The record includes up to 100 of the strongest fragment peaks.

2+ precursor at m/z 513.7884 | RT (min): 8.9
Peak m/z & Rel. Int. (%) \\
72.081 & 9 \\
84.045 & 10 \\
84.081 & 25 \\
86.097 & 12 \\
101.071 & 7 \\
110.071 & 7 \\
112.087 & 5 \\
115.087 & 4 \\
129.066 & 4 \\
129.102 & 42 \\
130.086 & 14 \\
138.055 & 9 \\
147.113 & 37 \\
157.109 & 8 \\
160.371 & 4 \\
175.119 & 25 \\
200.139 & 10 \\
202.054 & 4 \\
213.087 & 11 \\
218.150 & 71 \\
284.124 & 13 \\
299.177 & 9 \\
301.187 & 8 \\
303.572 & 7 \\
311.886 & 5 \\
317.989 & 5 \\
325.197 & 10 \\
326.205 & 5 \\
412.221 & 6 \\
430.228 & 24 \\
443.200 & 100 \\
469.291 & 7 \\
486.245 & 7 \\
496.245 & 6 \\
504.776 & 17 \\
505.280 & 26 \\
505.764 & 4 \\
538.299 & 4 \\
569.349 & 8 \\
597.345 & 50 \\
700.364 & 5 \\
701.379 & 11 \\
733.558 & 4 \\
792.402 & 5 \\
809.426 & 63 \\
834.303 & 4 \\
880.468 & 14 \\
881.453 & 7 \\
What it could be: {"RAAVAQPDAK": 0.99}
Formula: C43H75N15O14 | Calculated mass: 1025.5618 Da | Bond coverage: 5 of 9 | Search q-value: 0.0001 | From protein: Staphylococcal nuclease domain-containing protein 1 (SND1, Q863B3) | Position in protein: 62-71 | Precursor neutral mass: 1025.562 Da
Peak identities: 218.150 y2 | 809.426 b8 | 597.345 b6 | 129.102 y1-H2O | 147.113 y1 | 505.280 precursor-NH3²⁺ | 84.081 imm K-NH3 | 430.228 y4 | 504.776 precursor-H2O²⁺ | 880.468 b9 | 130.086 y1-NH3 | 284.124 internal-PDA | 213.087 internal-PD | 200.139 y2-H2O | 84.045 imm Q-NH3 | 299.177 b3 | 72.081 imm V | 569.349 a6 | 101.071 imm Q | 469.291 b5 | 412.221 y4-H2O | 112.087 imm R-NH3 | 792.402 b8-NH3

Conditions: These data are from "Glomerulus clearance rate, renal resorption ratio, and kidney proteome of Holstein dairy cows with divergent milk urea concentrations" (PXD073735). Source species: Bos taurus. Recorded for this sample: strain: German Holstein; material: kidney cortex and medulla; medium: total mixed ration, 15% crude protein. The protein sample was treated with trypsin for digestion. Source instrument: Q Exactive HF.